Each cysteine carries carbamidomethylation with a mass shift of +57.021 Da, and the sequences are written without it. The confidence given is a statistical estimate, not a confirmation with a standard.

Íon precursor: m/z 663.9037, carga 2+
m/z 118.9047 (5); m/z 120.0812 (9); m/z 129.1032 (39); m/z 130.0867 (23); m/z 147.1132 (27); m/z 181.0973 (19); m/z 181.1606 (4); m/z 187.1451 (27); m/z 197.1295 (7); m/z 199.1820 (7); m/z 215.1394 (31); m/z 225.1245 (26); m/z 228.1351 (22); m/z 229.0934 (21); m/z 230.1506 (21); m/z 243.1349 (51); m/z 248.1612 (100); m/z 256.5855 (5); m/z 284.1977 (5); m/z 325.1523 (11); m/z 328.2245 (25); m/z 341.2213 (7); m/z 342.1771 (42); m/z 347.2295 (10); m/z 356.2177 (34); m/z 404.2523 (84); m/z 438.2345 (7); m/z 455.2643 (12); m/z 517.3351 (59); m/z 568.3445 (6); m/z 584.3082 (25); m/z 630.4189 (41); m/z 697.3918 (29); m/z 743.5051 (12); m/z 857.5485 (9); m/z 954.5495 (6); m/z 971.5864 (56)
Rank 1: (fo)-TLINNLIIGVTK [90%]
Molecular formula: C60H107N15O18; Calculated monoisotopic mass: 1325.7919 Da; Precursor mass error: +0.7 ppm; Bond coverage: 10 of 11; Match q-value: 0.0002; Organism: Sordaria macrospora; Observed mass: 1325.793 Da; Residues the ladder does not order: T1-L2
Peak annotations: 129.10 -> y1-H2O, 130.09 -> y1-NH3, 147.11 -> y1, 215.14 -> a2, 225.12 -> b2-H2O, 228.14 -> IN internal, 229.09 -> NN internal, 230.15 -> y2-H2O, 243.13 -> b2, 248.16 -> y2, 284.20 -> IIG internal, 328.22 -> a3, 341.22 -> LIN internal, 342.18 -> INN internal, 347.23 -> y3, 356.22 -> b3, 404.25 -> y4, 455.26 -> LINN internal, 517.34 -> y5, 584.31 -> b5, 630.42 -> y6, 697.39 -> b6, 743.51 -> y7, 857.55 -> y8, 971.59 -> y9

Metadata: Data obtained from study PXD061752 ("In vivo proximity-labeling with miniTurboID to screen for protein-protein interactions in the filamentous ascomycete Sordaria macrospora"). Organism of origin: Sordaria macrospora. Experimental condition: material: mycelium, biotin affinity-enriched proteins; medium: Biomalt maize medium. The enzyme used for digestion was trypsin. The data come from Q Exactive HF. Multiply charged fragments may be listed at their singly charged m/z, since the data were charge-deconvoluted.